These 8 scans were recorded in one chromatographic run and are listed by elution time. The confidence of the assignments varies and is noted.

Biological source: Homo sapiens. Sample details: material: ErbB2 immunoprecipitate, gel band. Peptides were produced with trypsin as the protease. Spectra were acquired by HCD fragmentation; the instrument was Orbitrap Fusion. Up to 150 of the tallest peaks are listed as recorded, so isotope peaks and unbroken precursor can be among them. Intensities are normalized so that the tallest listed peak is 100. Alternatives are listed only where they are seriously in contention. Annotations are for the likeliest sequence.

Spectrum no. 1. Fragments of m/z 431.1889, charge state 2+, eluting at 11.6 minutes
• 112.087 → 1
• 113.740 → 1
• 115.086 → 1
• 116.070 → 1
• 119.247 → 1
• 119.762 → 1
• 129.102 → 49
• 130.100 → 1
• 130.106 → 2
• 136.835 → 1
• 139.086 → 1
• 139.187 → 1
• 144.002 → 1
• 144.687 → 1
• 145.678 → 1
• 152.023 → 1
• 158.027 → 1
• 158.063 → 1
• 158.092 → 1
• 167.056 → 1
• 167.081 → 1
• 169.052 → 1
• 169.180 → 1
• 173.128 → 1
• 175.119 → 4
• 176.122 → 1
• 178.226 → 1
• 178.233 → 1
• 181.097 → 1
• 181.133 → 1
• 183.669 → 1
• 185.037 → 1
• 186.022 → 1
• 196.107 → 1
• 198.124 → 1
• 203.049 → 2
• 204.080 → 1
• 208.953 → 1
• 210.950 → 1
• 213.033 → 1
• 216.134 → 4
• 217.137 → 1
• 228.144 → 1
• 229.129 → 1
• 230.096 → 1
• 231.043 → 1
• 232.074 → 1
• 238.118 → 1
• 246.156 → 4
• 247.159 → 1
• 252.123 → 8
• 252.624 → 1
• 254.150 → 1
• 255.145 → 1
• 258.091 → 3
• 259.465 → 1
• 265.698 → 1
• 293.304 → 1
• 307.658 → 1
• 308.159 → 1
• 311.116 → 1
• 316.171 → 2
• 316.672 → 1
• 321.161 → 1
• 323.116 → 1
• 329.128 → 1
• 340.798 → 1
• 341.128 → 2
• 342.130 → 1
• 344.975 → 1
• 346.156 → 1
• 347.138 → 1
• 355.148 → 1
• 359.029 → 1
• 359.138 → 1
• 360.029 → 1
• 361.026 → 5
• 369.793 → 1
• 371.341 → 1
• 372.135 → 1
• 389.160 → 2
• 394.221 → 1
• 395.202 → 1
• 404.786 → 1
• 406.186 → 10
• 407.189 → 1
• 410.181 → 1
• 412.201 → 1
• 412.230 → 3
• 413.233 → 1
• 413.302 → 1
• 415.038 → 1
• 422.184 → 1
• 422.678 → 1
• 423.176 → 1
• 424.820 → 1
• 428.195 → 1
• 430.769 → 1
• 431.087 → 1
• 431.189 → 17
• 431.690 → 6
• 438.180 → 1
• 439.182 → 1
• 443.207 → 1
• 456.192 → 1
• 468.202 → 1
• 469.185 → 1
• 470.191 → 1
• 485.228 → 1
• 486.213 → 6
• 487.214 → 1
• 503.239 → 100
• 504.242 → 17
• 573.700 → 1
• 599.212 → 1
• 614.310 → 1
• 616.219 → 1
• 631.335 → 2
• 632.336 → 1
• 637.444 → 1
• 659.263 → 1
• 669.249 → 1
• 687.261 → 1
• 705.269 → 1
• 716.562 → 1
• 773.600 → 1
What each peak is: 175.119 (y1) | 246.156 (y2) | 406.186 (y3) | 503.239 (y4) | 252.123 (y4++) | 631.335 (y5) | 316.171 (y5++) | 231.043 (b2) | 359.138 (b3) | 456.192 (b4) | 616.219 (b5) | 687.261 (b6) | 158.092 (y1-NH3) | 228.144 (y2-H2O) | 229.129 (y2-NH3) | 389.160 (y3-NH3) | 485.228 (y4-H2O) | 486.213 (y4-NH3) | 614.310 (y5-NH3) | 307.658 (y5-NH3++) | 213.033 (b2-H2O) | 341.128 (b3-H2O) | 438.180 (b4-H2O) | 669.249 (b6-H2O) | 203.049 (a2) | 428.195 (a4) | 659.263 (a6) | 422.184 (precursor-H2O++) | 422.678 (precursor-NH3++) | 431.189 (precursor++) | 198.124 (internal-SK-H2O) | 204.080 (internal-C[Carbamidomethyl]A-CO) | 216.134 (internal-SK) | 230.096 (internal-PC[Carbamidomethyl]-CO) | 232.074 (internal-C[Carbamidomethyl]A) | 258.091 (internal-PC[Carbamidomethyl]) | 329.128 (internal-PC[Carbamidomethyl]A) | 112.087 (immonium R-NH3) | 176.122 (y1 M+1) | 217.137 (internal-SK M+1) | 247.159 (y2 M+1) | 252.624 (y4++ M+1) | 308.159 (y5-NH3++ M+1) | 316.672 (y5++ M+1) | 342.130 (b3-H2O M+1) | 407.189 (y3 M+1) | 423.176 (precursor-NH3++ M+1) | 431.690 (precursor++ M+1) | 439.182 (b4-H2O M+1) | 487.214 (y4-NH3 M+1) | 504.242 (y4 M+1) | 632.336 (y5 M+1)
Peptide: C[Pyro-carbamidomethyl]SKPC[Carbamidomethyl]AR
Posterior probability: 75%
Next best: -
Precursor neutral mass: 860.363 Da

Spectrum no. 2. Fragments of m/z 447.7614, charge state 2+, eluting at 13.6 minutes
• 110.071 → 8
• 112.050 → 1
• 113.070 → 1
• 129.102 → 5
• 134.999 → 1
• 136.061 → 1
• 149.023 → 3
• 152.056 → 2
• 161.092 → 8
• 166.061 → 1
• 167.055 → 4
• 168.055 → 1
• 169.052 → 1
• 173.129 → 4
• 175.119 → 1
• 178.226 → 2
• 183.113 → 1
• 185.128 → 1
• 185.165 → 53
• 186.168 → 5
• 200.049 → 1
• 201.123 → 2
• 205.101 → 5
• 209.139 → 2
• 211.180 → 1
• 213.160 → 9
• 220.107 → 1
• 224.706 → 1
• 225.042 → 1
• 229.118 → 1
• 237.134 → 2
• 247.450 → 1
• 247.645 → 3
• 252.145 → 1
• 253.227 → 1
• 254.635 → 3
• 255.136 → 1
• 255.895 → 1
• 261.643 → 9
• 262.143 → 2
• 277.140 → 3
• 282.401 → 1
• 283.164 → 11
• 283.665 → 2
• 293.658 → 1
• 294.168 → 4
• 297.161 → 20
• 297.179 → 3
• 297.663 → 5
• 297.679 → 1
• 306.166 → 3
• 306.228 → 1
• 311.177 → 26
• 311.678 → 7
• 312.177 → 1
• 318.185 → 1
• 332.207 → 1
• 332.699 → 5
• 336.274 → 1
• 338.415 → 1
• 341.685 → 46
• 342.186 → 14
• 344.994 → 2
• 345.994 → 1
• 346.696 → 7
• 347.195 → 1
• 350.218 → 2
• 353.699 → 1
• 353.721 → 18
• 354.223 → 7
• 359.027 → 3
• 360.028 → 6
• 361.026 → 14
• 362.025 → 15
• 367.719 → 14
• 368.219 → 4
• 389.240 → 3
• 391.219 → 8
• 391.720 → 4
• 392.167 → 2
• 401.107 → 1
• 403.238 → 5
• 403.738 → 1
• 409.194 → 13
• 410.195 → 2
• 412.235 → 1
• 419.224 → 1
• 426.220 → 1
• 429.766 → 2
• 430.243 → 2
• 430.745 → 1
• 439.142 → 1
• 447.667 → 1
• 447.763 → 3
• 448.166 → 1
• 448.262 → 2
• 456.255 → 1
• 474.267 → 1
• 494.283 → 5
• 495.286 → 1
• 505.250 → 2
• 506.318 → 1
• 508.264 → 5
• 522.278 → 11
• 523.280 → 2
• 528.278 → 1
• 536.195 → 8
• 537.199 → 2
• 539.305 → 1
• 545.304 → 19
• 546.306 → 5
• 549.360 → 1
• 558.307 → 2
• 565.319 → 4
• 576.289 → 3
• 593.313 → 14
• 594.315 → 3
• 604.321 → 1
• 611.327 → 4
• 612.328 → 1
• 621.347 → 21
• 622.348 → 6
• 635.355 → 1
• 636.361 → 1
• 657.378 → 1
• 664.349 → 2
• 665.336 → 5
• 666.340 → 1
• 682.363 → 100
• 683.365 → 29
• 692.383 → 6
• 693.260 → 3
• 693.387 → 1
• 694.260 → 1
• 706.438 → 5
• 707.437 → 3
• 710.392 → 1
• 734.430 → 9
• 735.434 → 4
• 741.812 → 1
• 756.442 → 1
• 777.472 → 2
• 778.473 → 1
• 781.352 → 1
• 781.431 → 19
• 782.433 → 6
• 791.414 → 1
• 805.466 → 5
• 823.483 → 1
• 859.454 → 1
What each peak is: 161.092 (y2) | 545.304 (y5) | 682.363 (y6) | 341.685 (y6++) | 781.431 (y7) | 391.219 (y7++) | 213.160 (b2) | 350.218 (b3) | 506.318 (b4) | 621.347 (b5) | 311.177 (b5++) | 734.430 (b6) | 367.719 (b6++) | 805.466 (b7) | 403.238 (b7++) | 528.278 (y5-NH3) | 664.349 (y6-H2O) | 665.336 (y6-NH3) | 332.207 (b3-H2O) | 604.321 (b5-NH3) | 185.165 (a2) | 706.438 (a6) | 777.472 (a7) | 447.763 (precursor++) | 185.128 (internal-LA) | 201.123 (internal-DL-CO) | 209.139 (internal-VH-CO) | 229.118 (internal-DL) | 237.134 (internal-VH) | 294.168 (internal-HR) | 409.194 (internal-HRD) | 456.255 (internal-RDLA) | 508.264 (internal-VHRD) | 522.278 (internal-HRDL) | 110.071 (immonium H) | 186.168 (a2 M+1) | 311.678 (b5++ M+1) | 312.177 (b5++ M+2) | 342.186 (y6++ M+1) | 368.219 (b6++ M+1) | 391.720 (y7++ M+1) | 403.738 (b7++ M+1) | 410.195 (internal-HRD M+1) | 448.262 (precursor++ M+1) | 523.280 (internal-HRDL M+1) | 546.306 (y5 M+1) | 622.348 (b5 M+1) | 666.340 (y6-NH3 M+1) | 683.365 (y6 M+1) | 707.437 (a6 M+1) | 735.434 (b6 M+1) | 778.473 (a7 M+1) | 782.433 (y7 M+1)
Peptide: LVHRDLAA
Posterior probability: 99%
Next best: -
Modified residues: none
Precursor mass error: -0.1 ppm
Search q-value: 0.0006
Precursor neutral mass: 893.508 Da

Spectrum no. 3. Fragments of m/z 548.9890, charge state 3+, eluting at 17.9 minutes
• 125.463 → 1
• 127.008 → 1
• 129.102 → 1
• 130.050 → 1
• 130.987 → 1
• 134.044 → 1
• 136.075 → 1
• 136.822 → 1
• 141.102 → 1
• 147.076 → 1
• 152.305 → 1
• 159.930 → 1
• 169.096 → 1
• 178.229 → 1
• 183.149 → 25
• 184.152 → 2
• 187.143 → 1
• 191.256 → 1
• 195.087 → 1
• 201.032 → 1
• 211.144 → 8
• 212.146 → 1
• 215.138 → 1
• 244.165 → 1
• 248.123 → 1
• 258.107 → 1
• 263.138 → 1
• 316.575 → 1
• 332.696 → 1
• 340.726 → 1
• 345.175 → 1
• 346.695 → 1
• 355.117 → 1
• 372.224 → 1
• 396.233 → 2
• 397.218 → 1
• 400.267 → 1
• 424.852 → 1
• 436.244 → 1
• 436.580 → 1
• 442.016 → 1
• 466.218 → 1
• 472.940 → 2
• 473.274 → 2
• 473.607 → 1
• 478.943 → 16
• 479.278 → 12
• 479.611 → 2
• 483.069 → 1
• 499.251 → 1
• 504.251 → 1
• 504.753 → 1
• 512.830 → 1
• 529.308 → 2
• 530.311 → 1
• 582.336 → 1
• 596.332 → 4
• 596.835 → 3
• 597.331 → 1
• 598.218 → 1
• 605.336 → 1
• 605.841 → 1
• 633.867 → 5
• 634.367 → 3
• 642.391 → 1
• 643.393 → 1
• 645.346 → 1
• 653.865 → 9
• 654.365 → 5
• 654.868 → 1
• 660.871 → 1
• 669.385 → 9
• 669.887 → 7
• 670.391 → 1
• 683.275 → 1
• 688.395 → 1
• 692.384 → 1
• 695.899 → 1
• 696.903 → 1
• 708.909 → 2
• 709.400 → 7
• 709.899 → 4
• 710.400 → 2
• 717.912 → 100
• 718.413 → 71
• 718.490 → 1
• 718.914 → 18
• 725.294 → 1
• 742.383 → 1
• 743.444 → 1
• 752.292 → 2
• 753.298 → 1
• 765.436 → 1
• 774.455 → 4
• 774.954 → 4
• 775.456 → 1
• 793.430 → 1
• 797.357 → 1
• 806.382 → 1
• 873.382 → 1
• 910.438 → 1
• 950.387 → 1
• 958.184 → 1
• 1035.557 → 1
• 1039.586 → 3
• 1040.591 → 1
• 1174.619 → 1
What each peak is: 244.165 (y2) | 400.267 (y3) | 529.308 (y4) | 642.391 (y5) | 743.444 (y6) | 372.224 (y6++) | 1039.586 (y10) | 633.867 (y12++) | 669.385 (y13++) | 717.912 (y14++) | 478.943 (y14+++) | 211.144 (b2) | 774.455 (b8) | 129.102 (y1-H2O) | 660.871 (y13-NH3++) | 708.909 (y14-H2O++) | 709.400 (y14-NH3++) | 183.149 (a2) | 141.102 (internal-PA-CO) | 169.096 (internal-PA) | 187.143 (internal-TL-CO) | 215.138 (internal-TL) | 396.233 (internal-PAAR) | 184.152 (a2 M+1) | 212.146 (b2 M+1) | 479.278 (y14+++ M+1) | 479.611 (y14+++ M+2) | 530.311 (y4 M+1) | 634.367 (y12++ M+1) | 643.393 (y5 M+1) | 669.887 (y13++ M+1) | 670.391 (y13++ M+2) | 709.899 (y14-NH3++ M+1) | 710.400 (y14-NH3++ M+2) | 718.413 (y14++ M+1) | 718.914 (y14++ M+2) | 775.456 (b8 M+1) | 1040.591 (y10 M+1)
Peptide: PLPAARPAGATLERPK
Posterior probability: 90%
Next best: -
Modified residues: none
Precursor mass error: -1.2 ppm
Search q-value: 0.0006
Precursor neutral mass: 1643.945 Da

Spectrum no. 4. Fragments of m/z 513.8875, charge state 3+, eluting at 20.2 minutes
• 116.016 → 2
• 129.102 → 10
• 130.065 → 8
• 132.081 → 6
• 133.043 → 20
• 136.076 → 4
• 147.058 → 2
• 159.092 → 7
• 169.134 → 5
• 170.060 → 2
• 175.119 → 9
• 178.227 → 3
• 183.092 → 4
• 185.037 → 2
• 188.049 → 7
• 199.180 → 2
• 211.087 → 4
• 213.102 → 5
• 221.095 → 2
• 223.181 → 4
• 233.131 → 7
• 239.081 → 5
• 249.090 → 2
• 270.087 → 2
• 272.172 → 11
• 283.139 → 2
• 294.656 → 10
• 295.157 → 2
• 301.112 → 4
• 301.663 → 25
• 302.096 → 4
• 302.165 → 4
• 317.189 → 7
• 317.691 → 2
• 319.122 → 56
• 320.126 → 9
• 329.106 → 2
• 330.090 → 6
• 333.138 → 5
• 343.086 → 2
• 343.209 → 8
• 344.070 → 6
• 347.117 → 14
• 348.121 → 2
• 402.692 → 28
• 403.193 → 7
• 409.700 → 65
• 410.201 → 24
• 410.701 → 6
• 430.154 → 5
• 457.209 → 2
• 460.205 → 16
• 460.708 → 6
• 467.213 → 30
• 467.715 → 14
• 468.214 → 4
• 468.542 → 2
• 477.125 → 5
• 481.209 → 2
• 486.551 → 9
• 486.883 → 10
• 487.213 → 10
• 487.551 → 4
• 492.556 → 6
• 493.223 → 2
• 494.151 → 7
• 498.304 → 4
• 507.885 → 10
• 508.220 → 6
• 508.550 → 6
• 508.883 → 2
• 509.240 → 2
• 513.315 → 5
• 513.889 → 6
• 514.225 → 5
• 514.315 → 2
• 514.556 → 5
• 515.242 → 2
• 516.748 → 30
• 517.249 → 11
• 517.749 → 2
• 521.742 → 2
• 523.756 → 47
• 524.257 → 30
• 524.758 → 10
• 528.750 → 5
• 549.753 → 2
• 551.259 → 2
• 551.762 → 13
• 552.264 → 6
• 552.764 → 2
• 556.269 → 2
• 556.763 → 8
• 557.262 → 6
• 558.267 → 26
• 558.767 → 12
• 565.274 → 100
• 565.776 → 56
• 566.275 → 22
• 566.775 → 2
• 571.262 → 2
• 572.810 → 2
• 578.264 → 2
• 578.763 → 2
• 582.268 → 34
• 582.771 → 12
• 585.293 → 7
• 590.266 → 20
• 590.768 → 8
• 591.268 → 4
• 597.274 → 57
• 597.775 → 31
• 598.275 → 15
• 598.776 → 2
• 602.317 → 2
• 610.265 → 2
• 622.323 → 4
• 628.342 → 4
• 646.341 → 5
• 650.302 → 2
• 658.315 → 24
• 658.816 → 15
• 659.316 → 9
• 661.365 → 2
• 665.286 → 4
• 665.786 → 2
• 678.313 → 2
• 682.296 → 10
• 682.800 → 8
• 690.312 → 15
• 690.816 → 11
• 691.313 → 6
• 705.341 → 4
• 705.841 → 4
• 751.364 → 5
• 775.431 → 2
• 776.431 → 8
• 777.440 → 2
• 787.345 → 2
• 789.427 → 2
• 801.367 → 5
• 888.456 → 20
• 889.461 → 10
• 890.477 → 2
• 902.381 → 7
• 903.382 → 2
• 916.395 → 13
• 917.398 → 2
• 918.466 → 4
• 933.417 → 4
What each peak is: 175.119 (y1) | 272.172 (y2) | 602.317 (y4) | 301.663 (y4++) | 409.700 (y6++) | 933.417 (y7) | 467.213 (y7++) | 523.756 (y8++) | 597.274 (y9++) | 690.312 (y10++) | 347.117 (b2) | 494.151 (b3) | 585.293 (y4-NH3) | 801.367 (y6-NH3) | 916.395 (y7-NH3) | 565.274 (y9-CH4SO++) | 658.315 (y10-CH4SO++) | 329.106 (b2-H2O) | 430.154 (b3-CH4SO) | 133.043 (a1) | 319.122 (a2) | 492.556 (precursor-CH4SO+++) | 507.885 (precursor-H2O+++) | 513.889 (precursor+++) | 159.092 (immonium W) | 302.165 (y4++ M+1) | 320.126 (a2 M+1) | 348.121 (b2 M+1) | 410.201 (y6++ M+1) | 410.701 (y6++ M+2) | 467.715 (y7++ M+1) | 468.214 (y7++ M+2) | 508.220 (precursor-H2O+++ M+1) | 508.550 (precursor-H2O+++ M+2) | 508.883 (precursor-H2O+++ M+3) | 514.225 (precursor+++ M+1) | 514.556 (precursor+++ M+2) | 524.257 (y8++ M+1) | 524.758 (y8++ M+2) | 565.776 (y9-CH4SO++ M+1) | 566.275 (y9-CH4SO++ M+2) | 566.775 (y9-CH4SO++ M+3) | 597.775 (y9++ M+1) | 598.275 (y9++ M+2) | 598.776 (y9++ M+3) | 658.816 (y10-CH4SO++ M+1) | 659.316 (y10-CH4SO++ M+2) | 690.816 (y10++ M+1) | 691.313 (y10++ M+2) | 917.398 (y7-NH3 M+1)
Peptide: C[Carbamidomethyl]WM[Oxidation]IDSEC[Carbamidomethyl]R[Methyl]PR
Posterior probability: 80%
Next best: C[Carbamidomethyl]WM[Oxidation]IDSE[Methyl]C[Carbamidomethyl]RPR (10%)
Too few site-determining ions to place the modification firmly.
Precursor neutral mass: 1538.641 Da

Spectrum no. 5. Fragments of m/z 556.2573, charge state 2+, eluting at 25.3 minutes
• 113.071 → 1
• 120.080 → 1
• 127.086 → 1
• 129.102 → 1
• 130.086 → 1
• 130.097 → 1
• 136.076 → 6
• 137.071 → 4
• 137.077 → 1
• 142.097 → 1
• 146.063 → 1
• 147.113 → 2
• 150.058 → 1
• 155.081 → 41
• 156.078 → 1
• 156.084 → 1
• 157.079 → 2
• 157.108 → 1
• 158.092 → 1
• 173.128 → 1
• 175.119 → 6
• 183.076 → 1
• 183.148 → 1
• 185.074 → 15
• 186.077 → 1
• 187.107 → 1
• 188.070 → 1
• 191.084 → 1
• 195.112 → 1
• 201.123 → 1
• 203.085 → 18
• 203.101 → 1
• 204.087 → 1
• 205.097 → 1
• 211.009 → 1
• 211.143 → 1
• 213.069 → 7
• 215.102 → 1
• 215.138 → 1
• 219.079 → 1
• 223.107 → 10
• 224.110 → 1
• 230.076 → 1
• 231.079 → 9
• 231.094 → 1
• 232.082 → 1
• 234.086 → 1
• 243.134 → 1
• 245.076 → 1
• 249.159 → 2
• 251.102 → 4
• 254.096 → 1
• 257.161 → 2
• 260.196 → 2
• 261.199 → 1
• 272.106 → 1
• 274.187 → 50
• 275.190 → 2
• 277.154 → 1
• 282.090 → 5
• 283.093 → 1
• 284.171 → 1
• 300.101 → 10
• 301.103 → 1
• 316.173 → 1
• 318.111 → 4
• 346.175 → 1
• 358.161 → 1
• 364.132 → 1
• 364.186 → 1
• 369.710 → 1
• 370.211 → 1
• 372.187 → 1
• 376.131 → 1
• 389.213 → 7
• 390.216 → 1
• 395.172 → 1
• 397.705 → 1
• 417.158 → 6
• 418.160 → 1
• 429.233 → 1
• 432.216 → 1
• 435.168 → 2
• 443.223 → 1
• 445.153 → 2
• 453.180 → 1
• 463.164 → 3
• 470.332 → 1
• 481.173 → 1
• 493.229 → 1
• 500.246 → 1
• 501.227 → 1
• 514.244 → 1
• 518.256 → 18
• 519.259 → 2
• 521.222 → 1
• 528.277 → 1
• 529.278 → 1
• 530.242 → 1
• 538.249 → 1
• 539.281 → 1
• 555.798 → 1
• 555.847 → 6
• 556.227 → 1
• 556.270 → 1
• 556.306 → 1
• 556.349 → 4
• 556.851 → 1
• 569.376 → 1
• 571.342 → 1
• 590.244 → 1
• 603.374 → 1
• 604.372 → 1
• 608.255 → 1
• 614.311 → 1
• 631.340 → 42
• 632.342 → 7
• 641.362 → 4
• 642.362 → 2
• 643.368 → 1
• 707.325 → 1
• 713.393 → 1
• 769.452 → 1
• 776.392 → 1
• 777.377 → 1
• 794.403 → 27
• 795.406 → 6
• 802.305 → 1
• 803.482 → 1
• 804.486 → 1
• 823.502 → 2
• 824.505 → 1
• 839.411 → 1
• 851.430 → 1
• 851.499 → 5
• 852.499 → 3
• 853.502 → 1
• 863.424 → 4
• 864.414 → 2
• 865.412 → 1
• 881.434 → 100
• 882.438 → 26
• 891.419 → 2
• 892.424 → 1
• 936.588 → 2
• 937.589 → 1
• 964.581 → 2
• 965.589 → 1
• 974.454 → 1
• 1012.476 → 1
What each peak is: 175.119 (y1) | 274.187 (y2) | 389.213 (y3) | 518.256 (y4) | 631.340 (y5) | 316.173 (y5++) | 794.403 (y6) | 397.705 (y6++) | 881.434 (y7) | 1012.476 (y8) | 231.079 (b2) | 318.111 (b3) | 481.173 (b4) | 157.108 (y1-H2O) | 158.092 (y1-NH3) | 257.161 (y2-NH3) | 372.187 (y3-NH3) | 500.246 (y4-H2O) | 501.227 (y4-NH3) | 614.311 (y5-NH3) | 776.392 (y6-H2O) | 777.377 (y6-NH3) | 863.424 (y7-H2O) | 864.414 (y7-NH3) | 432.216 (y7-H2O++) | 213.069 (b2-H2O) | 300.101 (b3-H2O) | 463.164 (b4-H2O) | 203.085 (a2) | 453.180 (a4) | 187.107 (internal-DV-CO) | 191.084 (internal-MS-CO) | 215.102 (internal-DV) | 215.138 (internal-LE-CO) | 219.079 (internal-MS) | 223.107 (internal-SY-CO) | 243.134 (internal-LE) | 245.076 (internal-ED) | 249.159 (internal-YL-CO) | 251.102 (internal-SY) | 277.154 (internal-YL) | 346.175 (internal-SYL-H2O) | 358.161 (internal-LED) | 364.186 (internal-SYL) | 493.229 (internal-SYLE) | 521.222 (internal-YLED) | 136.076 (immonium Y) | 137.077 (immonium Y M+1) | 204.087 (a2 M+1) | 224.110 (internal-SY-CO M+1) | 232.082 (b2 M+1) | 275.190 (y2 M+1) | 301.103 (b3-H2O M+1) | 390.216 (y3 M+1) | 519.259 (y4 M+1) | 632.342 (y5 M+1) | 795.406 (y6 M+1) | 865.412 (y7-NH3 M+1) | 882.438 (y7 M+1)
Peptide: [Acetyl]-GMSYLEDVR
Posterior probability: 85%
Next best: -
Modified residues: acetylation on the N-terminus
Precursor mass error: -1.4 ppm
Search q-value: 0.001
Precursor neutral mass: 1110.500 Da

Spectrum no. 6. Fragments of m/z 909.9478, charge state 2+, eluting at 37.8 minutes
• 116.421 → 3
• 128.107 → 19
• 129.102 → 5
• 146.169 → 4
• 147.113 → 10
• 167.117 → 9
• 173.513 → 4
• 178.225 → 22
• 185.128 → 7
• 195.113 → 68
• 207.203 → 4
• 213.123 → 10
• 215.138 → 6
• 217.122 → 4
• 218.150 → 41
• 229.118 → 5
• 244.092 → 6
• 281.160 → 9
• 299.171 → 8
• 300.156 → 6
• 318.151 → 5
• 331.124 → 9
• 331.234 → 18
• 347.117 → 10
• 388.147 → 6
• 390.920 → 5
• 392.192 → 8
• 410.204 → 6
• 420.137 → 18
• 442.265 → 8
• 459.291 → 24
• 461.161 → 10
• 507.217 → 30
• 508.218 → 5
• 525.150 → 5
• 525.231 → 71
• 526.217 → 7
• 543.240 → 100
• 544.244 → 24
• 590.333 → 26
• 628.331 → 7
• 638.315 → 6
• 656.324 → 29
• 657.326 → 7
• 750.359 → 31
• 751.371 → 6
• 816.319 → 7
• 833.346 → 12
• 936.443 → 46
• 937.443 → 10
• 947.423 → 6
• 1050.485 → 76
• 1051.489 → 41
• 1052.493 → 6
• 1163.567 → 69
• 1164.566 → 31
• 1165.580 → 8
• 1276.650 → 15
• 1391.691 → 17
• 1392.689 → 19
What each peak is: 147.113 (y1) | 218.150 (y2) | 331.234 (y3) | 459.291 (y4) | 590.333 (y5) | 750.359 (y6) | 936.443 (y7) | 1050.485 (y8) | 1163.567 (y9) | 1276.650 (y10) | 1391.691 (y11) | 213.123 (b2) | 300.156 (b3) | 543.240 (b5) | 656.324 (b6) | 129.102 (y1-H2O) | 442.265 (y4-NH3) | 195.113 (b2-H2O) | 410.204 (b4-H2O) | 525.231 (b5-H2O) | 526.217 (b5-NH3) | 638.315 (b6-H2O) | 128.107 (a1) | 185.128 (a2) | 628.331 (a6) | 229.118 (internal-DL) | 244.092 (internal-QD) | 331.124 (internal-SQD) | 347.117 (internal-WC[Carbamidomethyl]) | 388.147 (internal-GSQD) | 420.137 (internal-C[Carbamidomethyl]MQ) | 461.161 (internal-NWC[Carbamidomethyl]) | 544.244 (b5 M+1) | 657.326 (b6 M+1) | 937.443 (y7 M+1) | 1051.489 (y8 M+1) | 1052.493 (y8 M+2) | 1164.566 (y9 M+1) | 1165.580 (y9 M+2) | 1392.689 (y11 M+1)
Peptide: [Acetyl]-LGSQDLLNWC[Carbamidomethyl]MQIAK
Posterior probability: 70%
Next best: -
Precursor neutral mass: 1817.881 Da

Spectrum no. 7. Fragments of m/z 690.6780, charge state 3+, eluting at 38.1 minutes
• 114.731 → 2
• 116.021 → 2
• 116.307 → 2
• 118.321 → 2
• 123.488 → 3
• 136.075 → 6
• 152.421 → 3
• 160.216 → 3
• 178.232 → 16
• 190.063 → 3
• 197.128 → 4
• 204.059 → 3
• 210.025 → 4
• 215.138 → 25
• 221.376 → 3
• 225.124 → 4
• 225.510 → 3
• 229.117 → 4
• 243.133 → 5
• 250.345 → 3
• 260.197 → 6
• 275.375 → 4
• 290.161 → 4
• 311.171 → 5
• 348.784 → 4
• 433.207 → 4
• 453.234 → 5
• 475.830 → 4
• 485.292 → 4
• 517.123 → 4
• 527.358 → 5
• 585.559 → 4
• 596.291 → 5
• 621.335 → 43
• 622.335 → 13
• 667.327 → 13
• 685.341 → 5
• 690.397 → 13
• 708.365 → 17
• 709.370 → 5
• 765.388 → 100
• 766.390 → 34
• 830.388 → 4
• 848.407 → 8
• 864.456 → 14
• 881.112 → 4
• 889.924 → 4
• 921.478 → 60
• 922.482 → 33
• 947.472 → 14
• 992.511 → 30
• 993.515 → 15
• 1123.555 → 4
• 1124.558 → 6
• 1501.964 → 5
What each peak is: -
Peptide: unassigned
Precursor neutral mass: 2069.012 Da

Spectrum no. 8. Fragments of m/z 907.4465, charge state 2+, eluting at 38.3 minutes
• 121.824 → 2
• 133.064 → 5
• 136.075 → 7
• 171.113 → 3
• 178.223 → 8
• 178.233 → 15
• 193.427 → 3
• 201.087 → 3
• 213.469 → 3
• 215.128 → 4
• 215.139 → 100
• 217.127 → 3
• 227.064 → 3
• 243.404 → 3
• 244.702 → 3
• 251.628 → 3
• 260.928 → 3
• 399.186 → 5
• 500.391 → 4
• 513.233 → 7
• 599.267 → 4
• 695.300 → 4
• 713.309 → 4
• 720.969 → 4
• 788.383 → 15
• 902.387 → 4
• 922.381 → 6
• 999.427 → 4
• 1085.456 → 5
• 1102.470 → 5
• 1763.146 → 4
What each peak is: 215.139 (y2) | 201.087 (b2) | 399.186 (b4) | 599.267 (b6) | 713.309 (b7) | 1102.470 (b10) | 695.300 (b7-H2O) | 922.381 (b9-NH3) | 171.113 (internal-LG) | 513.233 (internal-PTAEN) | 136.075 (immonium Y)
Peptide: [Acetyl]-GTPTAENPEYLGLDVPV
Posterior probability: 40%
Next best: -
Precursor neutral mass: 1812.878 Da